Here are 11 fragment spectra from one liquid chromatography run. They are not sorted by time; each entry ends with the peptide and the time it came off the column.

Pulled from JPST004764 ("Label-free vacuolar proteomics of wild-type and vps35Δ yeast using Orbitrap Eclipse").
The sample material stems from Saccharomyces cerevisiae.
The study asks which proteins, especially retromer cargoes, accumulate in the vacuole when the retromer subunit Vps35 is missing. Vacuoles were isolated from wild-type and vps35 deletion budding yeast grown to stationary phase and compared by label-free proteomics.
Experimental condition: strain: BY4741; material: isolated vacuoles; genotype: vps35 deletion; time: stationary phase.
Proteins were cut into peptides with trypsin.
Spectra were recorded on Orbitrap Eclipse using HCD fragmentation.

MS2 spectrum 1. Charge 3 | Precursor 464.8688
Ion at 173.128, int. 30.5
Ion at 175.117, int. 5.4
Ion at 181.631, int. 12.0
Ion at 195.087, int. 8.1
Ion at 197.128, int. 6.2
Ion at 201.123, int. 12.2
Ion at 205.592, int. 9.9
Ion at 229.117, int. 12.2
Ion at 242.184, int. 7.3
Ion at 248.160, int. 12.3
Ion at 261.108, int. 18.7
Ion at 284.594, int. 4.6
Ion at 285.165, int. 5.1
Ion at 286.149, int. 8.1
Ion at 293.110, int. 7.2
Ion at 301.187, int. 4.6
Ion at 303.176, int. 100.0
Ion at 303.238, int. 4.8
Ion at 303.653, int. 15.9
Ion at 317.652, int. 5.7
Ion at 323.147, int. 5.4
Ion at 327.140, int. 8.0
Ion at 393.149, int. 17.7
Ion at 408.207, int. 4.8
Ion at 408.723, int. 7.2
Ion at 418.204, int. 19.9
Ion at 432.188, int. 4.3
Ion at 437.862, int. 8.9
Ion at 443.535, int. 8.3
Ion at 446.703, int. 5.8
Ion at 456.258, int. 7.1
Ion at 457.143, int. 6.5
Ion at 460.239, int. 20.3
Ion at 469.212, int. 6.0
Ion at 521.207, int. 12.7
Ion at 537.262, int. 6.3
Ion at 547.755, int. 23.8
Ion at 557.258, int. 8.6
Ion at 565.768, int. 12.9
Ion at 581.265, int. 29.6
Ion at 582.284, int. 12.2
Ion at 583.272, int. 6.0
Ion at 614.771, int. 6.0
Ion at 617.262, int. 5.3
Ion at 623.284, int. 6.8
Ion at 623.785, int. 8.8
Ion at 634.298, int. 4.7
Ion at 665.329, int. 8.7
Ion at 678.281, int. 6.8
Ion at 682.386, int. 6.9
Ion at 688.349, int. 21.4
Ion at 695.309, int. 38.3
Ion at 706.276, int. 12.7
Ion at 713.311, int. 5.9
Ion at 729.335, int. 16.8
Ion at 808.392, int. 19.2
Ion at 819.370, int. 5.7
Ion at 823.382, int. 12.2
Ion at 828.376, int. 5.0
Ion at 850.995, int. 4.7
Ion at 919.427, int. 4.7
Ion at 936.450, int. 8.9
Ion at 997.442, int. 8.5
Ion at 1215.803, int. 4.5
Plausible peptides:
1. M(+15.99)N(+0.98)GHQLNYDQR (very strong, 99%)
Peak annotations: 175.117: y1, 284.594: b5-NH3 2+, 285.165: y2-H2O, 286.149: y2-NH3, 293.110: b5 2+, 303.176: y2, 323.147: int(GHQ), 393.149: b4-CH4SO, 418.204: y3, 443.535: precursor-CH4SO 3+, 457.143: b4, 521.207: b5-CH4SO, 537.262: y8 2+, 557.258: y9-NH3 2+, 565.768: y9 2+, 581.265: y4, 614.771: y10-NH3 2+, 623.284: y10 2+, 623.785: y10 2+ isotope, 678.281: y5-NH3, 695.309: y5, 808.392: y6, 919.427: y7-NH3, 936.450: y7
Elution time: 11.8 minutes

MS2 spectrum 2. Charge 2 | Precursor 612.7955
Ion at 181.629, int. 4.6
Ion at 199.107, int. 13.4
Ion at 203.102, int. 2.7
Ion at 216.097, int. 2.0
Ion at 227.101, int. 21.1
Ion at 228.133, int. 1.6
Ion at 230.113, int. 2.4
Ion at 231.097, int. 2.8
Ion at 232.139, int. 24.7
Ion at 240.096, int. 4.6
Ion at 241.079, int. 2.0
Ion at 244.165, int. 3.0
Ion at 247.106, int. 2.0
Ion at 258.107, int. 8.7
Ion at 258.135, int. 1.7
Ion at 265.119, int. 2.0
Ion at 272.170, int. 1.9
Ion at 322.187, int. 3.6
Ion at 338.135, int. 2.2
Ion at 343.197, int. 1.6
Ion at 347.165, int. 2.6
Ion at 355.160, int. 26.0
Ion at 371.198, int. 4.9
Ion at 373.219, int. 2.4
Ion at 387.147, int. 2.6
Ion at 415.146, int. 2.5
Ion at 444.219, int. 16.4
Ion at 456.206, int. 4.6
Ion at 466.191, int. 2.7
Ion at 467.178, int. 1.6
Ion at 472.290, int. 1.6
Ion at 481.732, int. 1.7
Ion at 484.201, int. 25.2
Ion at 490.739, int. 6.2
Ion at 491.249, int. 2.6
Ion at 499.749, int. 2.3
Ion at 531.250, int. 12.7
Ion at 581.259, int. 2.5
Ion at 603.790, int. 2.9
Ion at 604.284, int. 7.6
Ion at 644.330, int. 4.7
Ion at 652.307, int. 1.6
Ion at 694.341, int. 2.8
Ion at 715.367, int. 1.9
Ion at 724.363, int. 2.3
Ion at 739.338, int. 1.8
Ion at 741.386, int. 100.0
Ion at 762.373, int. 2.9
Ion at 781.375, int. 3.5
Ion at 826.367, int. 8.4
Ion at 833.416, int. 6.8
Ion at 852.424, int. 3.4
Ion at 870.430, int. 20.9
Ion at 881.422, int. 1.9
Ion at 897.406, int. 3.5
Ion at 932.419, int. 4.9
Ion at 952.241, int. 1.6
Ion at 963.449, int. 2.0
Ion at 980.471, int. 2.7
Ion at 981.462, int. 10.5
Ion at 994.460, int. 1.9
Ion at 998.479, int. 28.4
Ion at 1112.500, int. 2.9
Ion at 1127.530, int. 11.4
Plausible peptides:
1. PEQEPLSPN(+0.98)GR (very strong, 99%)
Peak annotations: 199.107: a2, 227.101: b2, 230.113: int(EQ-CO), 232.139: y2, 240.096: int(EQ-H2O), 258.107: int(EQ), 338.135: b3-NH3, 347.165: y3, 355.160: b3, 371.198: y7 2+, 387.147: int(EQE), 444.219: y4, 456.206: a4, 466.191: b4-H2O, 467.178: b4-NH3, 484.201: b4, 490.739: y9-H2O 2+, 499.749: y9 2+, 531.250: y5, 581.259: b5, 603.790: precursor-H2O 2+, 604.284: precursor-NH3 2+, 644.330: y6, 694.341: b6, 724.363: y7-NH3, 741.386: y7, 781.375: b7, 852.424: y8-H2O, 870.430: y8, 980.471: y9-H2O, 981.462: y9-NH3, 998.479: y9, 1127.530: y10
Elution time: 15.9 minutes

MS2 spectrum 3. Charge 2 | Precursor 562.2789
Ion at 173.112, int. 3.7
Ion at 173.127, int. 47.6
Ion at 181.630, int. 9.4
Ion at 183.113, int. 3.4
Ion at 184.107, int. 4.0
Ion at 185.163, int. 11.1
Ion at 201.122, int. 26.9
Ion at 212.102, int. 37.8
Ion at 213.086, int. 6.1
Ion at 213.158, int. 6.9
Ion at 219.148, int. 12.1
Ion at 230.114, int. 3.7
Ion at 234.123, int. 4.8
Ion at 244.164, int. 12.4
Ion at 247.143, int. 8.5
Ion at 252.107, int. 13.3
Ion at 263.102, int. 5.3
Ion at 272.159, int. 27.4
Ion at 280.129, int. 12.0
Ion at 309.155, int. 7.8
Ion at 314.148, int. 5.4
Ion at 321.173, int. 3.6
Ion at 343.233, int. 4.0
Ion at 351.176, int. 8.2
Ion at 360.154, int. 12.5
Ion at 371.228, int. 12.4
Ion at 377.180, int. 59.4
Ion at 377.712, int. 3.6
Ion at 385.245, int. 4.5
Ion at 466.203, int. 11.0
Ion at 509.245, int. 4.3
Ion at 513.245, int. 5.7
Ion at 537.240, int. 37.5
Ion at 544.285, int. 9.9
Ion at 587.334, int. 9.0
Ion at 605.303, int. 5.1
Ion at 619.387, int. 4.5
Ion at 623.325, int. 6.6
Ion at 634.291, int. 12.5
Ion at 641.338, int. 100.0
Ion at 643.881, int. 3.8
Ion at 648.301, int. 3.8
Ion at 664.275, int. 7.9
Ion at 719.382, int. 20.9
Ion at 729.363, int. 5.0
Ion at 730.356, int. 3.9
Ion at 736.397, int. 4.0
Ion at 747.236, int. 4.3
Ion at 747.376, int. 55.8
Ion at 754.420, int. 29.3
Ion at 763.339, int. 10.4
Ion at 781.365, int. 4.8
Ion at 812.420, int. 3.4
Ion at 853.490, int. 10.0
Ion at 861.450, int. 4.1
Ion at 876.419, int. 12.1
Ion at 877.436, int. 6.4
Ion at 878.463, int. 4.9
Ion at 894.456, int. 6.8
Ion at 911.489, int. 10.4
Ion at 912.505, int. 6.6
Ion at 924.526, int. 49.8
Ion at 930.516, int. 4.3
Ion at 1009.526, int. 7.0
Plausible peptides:
1. HNVDAPIPNF (very strong, 99%)
Peak annotations: 252.107: b2, 263.102: y2-NH3, 280.129: y2, 351.176: b3, 360.154: y3-NH3, 377.180: y3, 466.203: b4, 509.245: a5, 537.240: b5, 634.291: b6, 719.382: a7, 729.363: b7-H2O, 730.356: b7-NH3, 747.376: b7
Elution time: 39.1 minutes

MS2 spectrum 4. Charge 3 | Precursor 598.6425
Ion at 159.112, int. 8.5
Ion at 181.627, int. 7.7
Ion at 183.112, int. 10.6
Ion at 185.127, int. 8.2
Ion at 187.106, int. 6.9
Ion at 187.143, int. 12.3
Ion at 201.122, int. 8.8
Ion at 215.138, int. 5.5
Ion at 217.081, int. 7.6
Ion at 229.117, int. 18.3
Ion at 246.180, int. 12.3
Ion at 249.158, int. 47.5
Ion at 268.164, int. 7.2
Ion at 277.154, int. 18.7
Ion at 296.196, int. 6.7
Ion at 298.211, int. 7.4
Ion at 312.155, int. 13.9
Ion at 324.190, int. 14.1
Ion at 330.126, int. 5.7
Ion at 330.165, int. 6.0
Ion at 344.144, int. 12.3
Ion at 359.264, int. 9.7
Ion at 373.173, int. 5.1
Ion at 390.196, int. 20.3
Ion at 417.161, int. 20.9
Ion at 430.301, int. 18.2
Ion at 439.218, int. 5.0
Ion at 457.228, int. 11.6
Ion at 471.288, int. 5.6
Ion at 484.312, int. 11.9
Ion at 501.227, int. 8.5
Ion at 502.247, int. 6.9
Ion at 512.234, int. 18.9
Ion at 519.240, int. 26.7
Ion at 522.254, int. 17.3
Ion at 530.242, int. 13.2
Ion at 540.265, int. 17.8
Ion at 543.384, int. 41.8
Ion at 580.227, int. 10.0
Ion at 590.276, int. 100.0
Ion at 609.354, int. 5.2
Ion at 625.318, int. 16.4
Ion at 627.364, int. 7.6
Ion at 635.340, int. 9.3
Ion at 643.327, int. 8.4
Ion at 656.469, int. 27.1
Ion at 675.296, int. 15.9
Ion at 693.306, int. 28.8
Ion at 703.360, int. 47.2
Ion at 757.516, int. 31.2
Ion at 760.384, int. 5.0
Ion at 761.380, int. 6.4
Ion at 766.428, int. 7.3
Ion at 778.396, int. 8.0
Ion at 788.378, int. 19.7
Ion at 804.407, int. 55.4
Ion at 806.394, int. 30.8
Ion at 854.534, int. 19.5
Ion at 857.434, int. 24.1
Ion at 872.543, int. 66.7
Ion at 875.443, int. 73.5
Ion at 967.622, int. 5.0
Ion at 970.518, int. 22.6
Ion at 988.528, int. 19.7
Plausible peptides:
1. IYSVDDIIATLAENEK (very strong, 99%)
Peak annotations: 159.112: int(SV-CO), 185.127: int(IA), 187.106: int(SV), 187.143: int(TL-CO), 201.122: int(DI-CO), 215.138: int(TL), 229.117: int(DI), 249.158: a2, 277.154: b2, 298.211: int(IIA), 330.126: int(VDD), 344.144: int(DDI), 373.173: y3-NH3, 390.196: y3, 417.161: int(SVDD), 457.228: int(DDII), 501.227: y4-H2O, 519.240: y4, 590.276: y5, 675.296: b6-H2O, 693.306: b6, 703.360: y6, 778.396: a7, 788.378: b7-H2O, 804.407: y7, 806.394: b7, 857.434: y8-H2O, 875.443: y8, 970.518: y9-H2O, 988.528: y9
Elution time: 62.5 minutes

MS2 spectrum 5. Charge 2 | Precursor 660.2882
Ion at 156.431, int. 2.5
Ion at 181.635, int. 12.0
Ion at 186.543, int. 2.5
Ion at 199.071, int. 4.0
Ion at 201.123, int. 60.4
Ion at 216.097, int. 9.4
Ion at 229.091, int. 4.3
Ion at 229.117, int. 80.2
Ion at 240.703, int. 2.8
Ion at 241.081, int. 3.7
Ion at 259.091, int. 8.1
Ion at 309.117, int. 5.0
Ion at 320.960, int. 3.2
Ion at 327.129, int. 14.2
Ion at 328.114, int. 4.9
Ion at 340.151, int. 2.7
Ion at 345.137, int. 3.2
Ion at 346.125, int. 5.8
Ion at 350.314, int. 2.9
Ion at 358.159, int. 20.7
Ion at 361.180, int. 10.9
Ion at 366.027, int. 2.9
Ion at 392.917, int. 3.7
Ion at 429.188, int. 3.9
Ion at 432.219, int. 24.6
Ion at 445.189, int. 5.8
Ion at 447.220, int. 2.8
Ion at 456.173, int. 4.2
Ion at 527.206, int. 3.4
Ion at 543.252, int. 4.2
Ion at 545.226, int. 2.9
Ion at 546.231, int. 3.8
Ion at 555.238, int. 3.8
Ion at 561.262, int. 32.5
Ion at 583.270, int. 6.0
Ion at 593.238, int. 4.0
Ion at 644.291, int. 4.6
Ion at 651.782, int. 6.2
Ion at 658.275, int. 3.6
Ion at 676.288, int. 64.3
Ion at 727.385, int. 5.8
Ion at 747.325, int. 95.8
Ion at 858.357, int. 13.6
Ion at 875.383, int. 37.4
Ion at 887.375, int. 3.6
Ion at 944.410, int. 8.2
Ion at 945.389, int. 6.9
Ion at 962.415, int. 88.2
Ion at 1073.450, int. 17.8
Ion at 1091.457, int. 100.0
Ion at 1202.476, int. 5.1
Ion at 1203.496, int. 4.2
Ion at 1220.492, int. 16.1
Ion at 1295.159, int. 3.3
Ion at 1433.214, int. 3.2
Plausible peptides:
1. VEESQADEARGE (very strong, 99%)
Peak annotations: 201.123: a2, 216.097: int(SQ), 229.117: b2, 241.081: int(EE-H2O), 259.091: int(EE), 327.129: int(ESQ-H2O), 328.114: int(EES-H2O), 340.151: b3-H2O, 345.137: int(ESQ), 346.125: int(EES), 358.159: b3, 361.180: y3, 429.188: y8-H2O 2+, 432.219: y4, 445.189: b4, 543.252: y5-H2O, 546.231: y10 2+, 555.238: b5-H2O, 561.262: y5, 644.291: b6, 658.275: y6-H2O, 676.288: y6, 747.325: y7, 858.357: y8-NH3, 875.383: y8, 944.410: y9-H2O, 945.389: y9-NH3, 962.415: y9, 1073.450: y10-H2O, 1091.457: y10, 1220.492: y11
Elution time: 8.8 minutes

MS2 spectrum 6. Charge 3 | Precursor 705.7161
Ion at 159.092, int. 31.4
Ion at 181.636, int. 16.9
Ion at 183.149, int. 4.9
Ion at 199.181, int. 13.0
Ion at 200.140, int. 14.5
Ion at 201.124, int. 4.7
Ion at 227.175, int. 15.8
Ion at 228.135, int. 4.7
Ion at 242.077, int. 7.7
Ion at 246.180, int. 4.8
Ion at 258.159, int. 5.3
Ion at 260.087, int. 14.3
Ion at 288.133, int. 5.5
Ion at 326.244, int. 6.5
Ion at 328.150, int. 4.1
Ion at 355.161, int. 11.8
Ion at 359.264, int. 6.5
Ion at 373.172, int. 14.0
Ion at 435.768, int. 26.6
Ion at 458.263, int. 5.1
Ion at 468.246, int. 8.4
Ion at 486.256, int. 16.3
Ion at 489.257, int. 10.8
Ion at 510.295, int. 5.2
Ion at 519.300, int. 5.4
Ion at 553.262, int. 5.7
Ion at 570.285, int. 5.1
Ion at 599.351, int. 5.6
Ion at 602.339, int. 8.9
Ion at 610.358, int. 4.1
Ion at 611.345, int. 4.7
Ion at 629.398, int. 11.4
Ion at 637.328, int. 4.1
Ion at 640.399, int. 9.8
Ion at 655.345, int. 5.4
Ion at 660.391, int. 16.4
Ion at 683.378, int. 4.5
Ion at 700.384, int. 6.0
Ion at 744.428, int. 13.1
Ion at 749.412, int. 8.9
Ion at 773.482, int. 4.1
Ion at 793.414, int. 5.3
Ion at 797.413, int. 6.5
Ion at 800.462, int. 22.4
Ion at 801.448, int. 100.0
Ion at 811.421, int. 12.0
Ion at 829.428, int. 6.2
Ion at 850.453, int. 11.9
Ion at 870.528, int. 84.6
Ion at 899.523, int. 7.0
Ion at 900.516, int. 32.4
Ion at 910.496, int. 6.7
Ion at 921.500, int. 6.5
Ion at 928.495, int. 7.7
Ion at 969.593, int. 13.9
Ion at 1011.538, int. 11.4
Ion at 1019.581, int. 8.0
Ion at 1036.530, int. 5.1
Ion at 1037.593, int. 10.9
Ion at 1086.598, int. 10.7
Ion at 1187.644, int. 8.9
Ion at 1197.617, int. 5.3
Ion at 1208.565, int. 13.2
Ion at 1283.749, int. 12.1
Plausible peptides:
1. DGSLLITEVTWVGN(+0.98)GNVLVK (very strong, 98%)
Peak annotations: 159.092: Imm-W, 199.181: int(LL-CO), 201.124: int(SL), 227.175: int(LL), 242.077: b3-H2O, 246.180: y2, 260.087: b3, 288.133: int(TW), 355.161: b4-H2O, 359.264: y3, 373.172: b4, 458.263: a5, 468.246: b5-H2O, 486.256: b5, 629.398: y6, 700.384: b7, 744.428: y7, 801.448: y8, 811.421: b8-H2O, 829.428: b8, 900.516: y9, 910.496: b9-H2O, 928.495: b9, 1011.538: b10-H2O, 1086.598: y10, 1187.644: y11, 1197.617: b11-H2O
Elution time: 63.2 minutes

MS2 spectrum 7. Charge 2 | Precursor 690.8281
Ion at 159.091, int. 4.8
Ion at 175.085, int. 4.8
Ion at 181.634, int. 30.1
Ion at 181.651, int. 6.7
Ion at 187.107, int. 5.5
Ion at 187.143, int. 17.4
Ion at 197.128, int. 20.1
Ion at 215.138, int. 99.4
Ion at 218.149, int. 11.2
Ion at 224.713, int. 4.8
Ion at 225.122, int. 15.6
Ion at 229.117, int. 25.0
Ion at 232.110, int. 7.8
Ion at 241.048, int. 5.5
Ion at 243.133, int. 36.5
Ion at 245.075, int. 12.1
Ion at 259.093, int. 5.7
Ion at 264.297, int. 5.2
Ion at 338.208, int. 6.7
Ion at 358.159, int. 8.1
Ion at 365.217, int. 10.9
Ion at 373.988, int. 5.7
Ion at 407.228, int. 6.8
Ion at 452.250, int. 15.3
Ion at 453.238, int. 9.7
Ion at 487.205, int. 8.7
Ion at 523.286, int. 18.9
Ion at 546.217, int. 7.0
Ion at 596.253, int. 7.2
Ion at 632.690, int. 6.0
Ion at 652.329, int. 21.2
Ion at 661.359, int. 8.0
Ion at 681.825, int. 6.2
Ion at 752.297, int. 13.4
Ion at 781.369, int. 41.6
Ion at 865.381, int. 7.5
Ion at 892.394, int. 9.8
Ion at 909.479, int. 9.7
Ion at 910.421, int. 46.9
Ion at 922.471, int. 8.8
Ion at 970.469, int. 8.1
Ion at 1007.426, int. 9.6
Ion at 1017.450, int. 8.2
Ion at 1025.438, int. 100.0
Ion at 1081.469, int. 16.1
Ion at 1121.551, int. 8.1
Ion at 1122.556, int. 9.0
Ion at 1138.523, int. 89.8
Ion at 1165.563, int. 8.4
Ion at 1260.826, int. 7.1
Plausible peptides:
1. EILDEEEASFAK (very strong, 99%)
Peak annotations: 215.138: a2, 218.149: y2, 225.122: b2-H2O, 229.117: int(LD), 243.133: b2, 245.075: int(DE), 259.093: int(EE), 338.208: b3-H2O, 358.159: int(LDE), 365.217: y3, 452.250: y4, 453.238: b4-H2O, 487.205: int(LDEE), 523.286: y5, 652.329: y6, 681.825: precursor-H2O 2+, 781.369: y7, 892.394: y8-H2O, 910.421: y8, 1007.426: y9-H2O, 1025.438: y9, 1138.523: y10
Elution time: 36.6 minutes

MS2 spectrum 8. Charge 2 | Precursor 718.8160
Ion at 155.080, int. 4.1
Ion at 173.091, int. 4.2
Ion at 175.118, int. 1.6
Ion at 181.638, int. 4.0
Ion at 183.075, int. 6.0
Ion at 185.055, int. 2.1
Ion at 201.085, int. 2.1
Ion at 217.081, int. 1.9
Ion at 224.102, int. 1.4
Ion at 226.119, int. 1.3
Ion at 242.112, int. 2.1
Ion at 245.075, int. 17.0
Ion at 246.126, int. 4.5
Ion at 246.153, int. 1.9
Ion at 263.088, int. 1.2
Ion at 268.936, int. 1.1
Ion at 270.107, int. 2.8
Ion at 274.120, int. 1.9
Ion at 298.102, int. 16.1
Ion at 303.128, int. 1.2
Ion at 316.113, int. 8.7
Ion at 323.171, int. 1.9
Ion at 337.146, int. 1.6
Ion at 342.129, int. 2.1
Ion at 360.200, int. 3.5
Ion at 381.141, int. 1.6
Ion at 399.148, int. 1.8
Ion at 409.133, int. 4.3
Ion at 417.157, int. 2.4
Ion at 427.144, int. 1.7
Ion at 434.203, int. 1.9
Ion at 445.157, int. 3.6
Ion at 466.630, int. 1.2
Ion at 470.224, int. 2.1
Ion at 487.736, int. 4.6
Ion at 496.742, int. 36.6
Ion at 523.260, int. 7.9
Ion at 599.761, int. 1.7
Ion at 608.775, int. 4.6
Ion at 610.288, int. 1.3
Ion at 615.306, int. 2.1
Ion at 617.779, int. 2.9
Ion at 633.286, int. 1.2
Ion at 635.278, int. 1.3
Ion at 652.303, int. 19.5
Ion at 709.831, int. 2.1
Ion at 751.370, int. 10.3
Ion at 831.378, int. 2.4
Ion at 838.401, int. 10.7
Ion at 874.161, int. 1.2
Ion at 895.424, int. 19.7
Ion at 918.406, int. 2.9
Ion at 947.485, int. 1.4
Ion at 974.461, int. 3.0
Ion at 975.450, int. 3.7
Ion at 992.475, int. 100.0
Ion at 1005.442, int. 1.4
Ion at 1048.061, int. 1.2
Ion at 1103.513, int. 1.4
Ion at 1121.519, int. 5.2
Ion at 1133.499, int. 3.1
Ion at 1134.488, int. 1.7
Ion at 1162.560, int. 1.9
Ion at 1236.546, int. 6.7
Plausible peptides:
1. EADEPGSVEYNAR (very strong, 99%)
Peak annotations: 155.080: int(PG), 173.091: a2, 175.118: y1, 183.075: b2-H2O, 201.085: b2, 217.081: int(DE-CO), 224.102: int(PGS-H2O), 242.112: int(PGS), 245.075: int(DE), 246.153: y2, 298.102: b3-H2O, 316.113: b3, 342.129: int(DEP), 360.200: y3, 399.148: int(DEPG), 417.157: a4, 427.144: b4-H2O, 445.157: b4, 470.224: int(PGSVE), 487.736: y9-H2O 2+, 496.742: y9 2+, 523.260: y4, 633.286: int(PGSVEY), 635.278: y5-NH3, 652.303: y5, 751.370: y6, 838.401: y7, 895.424: y8, 974.461: y9-H2O, 975.450: y9-NH3, 992.475: y9, 1103.513: y10-H2O, 1121.519: y10, 1236.546: y11
Elution time: 18.0 minutes

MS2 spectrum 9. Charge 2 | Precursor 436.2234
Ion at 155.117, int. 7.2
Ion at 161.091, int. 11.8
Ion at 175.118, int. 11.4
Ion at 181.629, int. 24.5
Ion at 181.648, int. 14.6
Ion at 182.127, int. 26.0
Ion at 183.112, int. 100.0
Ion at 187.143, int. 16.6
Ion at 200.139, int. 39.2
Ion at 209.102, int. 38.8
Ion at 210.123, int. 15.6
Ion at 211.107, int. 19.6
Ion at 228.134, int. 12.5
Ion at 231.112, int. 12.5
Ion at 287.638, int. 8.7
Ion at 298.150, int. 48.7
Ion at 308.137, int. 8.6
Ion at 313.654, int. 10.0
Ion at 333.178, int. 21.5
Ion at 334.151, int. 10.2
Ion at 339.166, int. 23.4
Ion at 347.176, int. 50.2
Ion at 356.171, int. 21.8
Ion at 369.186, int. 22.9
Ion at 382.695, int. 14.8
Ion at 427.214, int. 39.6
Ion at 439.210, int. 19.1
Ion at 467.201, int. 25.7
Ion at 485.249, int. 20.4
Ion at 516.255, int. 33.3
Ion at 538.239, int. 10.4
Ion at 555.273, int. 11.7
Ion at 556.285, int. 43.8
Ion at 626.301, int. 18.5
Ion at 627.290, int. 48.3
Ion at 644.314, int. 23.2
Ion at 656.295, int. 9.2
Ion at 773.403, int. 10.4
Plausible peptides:
1. QVQFAHAA (very strong, 99%)
Peak annotations: 161.091: y2, 200.139: a2, 209.102: int(AH), 210.123: b2-H2O, 211.107: b2-NH3, 228.134: b2, 298.150: y3, 339.166: b3-NH3, 347.176: b6-H2O 2+, 356.171: int(FAH), 369.186: y4, 382.695: b7-H2O 2+, 427.214: precursor-H2O 2+, 485.249: b4-H2O, 516.255: y5, 556.285: b5-H2O, 627.290: y6-NH3, 644.314: y6
Elution time: 13.8 minutes

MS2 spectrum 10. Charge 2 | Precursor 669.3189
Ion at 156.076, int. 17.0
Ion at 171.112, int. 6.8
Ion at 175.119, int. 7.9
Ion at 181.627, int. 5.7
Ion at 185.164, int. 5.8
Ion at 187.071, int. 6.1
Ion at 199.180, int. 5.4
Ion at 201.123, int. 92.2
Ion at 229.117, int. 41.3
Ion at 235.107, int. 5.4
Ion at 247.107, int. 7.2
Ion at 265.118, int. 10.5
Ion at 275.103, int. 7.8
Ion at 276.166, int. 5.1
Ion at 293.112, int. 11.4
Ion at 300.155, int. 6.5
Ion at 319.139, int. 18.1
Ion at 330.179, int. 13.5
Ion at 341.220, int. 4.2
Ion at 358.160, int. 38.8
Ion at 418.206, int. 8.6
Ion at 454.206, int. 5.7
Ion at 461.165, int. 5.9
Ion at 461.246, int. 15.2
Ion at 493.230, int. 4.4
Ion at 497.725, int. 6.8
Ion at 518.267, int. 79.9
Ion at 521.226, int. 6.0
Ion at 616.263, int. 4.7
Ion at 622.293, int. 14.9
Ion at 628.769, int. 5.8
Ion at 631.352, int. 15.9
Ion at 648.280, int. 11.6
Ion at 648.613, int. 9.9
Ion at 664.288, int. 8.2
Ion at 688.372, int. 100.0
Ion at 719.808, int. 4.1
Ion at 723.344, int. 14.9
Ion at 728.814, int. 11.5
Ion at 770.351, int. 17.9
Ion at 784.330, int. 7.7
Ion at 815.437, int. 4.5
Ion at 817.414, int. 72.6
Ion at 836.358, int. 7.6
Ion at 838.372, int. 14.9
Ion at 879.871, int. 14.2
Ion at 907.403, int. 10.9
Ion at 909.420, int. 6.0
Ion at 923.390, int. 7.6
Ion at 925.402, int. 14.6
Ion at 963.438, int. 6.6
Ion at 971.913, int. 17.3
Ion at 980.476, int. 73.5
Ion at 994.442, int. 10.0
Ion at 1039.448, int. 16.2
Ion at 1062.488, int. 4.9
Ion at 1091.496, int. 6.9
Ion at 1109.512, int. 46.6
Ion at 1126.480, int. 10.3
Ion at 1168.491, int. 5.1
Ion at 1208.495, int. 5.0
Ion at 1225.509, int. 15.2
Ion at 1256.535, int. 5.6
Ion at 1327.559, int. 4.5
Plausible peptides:
1. DIEYEGLGGQTR (very strong, 99%)
Peak annotations: 171.112: int(GL), 175.119: y1, 187.071: int(EG), 201.123: a2, 229.117: b2, 265.118: int(EY-CO), 275.103: int(EY-H2O), 276.166: y2, 293.112: int(EY), 300.155: int(EGL), 358.160: b3, 461.246: y4, 493.230: a4, 518.267: y5, 521.226: b4, 631.352: y6, 688.372: y7, 817.414: y8, 980.476: y9, 1109.512: y10
Elution time: 31.1 minutes

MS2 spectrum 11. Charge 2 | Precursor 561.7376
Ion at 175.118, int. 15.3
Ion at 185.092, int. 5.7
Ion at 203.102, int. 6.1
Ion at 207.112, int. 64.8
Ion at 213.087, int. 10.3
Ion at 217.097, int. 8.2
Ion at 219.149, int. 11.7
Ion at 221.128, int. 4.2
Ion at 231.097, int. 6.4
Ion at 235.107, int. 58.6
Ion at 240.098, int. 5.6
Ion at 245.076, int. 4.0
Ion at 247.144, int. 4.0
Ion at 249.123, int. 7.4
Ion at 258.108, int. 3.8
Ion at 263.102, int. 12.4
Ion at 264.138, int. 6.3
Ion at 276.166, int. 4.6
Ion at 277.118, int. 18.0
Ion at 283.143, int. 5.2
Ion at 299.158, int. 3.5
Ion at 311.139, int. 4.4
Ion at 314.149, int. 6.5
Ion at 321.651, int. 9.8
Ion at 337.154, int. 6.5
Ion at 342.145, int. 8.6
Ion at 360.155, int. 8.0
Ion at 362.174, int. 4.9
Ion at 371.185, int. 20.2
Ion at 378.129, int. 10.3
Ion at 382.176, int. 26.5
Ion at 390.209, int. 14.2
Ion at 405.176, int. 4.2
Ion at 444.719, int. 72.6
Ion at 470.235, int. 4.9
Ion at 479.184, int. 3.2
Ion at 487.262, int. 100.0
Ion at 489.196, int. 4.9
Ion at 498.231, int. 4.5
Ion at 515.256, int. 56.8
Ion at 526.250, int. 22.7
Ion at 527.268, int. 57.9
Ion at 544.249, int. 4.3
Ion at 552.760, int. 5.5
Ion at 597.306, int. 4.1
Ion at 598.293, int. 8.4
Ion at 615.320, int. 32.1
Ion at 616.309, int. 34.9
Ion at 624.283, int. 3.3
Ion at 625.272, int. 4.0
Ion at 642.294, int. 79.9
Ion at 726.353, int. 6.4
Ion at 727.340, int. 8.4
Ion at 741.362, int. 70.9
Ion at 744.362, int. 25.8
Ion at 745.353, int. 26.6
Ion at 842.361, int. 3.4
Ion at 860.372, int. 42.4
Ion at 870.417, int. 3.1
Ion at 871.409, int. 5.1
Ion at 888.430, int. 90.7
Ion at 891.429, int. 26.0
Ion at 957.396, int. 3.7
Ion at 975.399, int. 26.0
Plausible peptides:
1. FDDETPQDR (very strong, 99%)
Peak annotations: 175.118: y1, 235.107: a2, 263.102: b2, 378.129: b3, 498.231: y4-NH3, 515.256: y4, 598.293: y5-H2O, 616.309: y5, 727.340: y6-H2O, 745.353: y6, 842.361: y7-H2O, 860.372: y7, 957.396: y8-H2O, 975.399: y8
Elution time: 12.4 minutes